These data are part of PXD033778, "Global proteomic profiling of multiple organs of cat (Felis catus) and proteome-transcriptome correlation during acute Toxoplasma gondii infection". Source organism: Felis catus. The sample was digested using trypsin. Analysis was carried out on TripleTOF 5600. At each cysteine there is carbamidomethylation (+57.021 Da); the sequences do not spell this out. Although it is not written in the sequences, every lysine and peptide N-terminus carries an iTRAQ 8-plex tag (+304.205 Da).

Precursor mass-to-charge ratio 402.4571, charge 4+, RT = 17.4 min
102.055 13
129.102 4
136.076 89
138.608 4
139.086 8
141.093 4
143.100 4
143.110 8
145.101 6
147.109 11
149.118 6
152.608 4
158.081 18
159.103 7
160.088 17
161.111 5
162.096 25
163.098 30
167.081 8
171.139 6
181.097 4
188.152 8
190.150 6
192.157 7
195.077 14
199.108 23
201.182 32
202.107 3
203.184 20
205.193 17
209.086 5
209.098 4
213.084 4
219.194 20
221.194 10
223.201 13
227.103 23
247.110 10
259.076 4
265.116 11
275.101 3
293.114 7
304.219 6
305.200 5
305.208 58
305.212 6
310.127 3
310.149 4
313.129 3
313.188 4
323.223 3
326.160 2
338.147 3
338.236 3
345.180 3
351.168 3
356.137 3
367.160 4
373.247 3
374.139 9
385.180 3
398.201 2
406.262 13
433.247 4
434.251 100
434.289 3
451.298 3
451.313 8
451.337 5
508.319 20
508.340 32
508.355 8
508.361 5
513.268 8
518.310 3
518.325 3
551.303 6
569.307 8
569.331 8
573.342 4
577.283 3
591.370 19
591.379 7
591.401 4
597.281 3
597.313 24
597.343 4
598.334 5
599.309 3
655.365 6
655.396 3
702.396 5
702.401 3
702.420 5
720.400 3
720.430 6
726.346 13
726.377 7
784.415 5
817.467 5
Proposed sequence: EYEPEM[+15.9949]GK, confident
Modifications: oxidation on M6
Chemical formula: C56[13C]14H111N15[15N]2O23S
Calculated monoisotopic mass: 1605.8170 Da
Precursor mass error: -11.0 ppm
Share of listed intensity explained: 39%
Bonds covered: 7 of 7
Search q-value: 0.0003
Measured neutral mass: 1605.799 Da
Order taken from the database: none
Marked peaks: 102.055 -> E immonium | 136.076 -> Y immonium | 305.208 -> tag ion | 398.201 -> parent-NH3++++ | 406.262 -> a1 | 434.251 -> b1 | 434.289 -> y1-NH3 | 451.313 -> y1 | 508.340 -> y2 | 569.331 -> a2 | 591.370 -> y3-CH4SO | 597.313 -> b2 | 655.365 -> y3 | 726.346 -> b3 | 784.415 -> y4 | 817.467 -> y5-CH4SO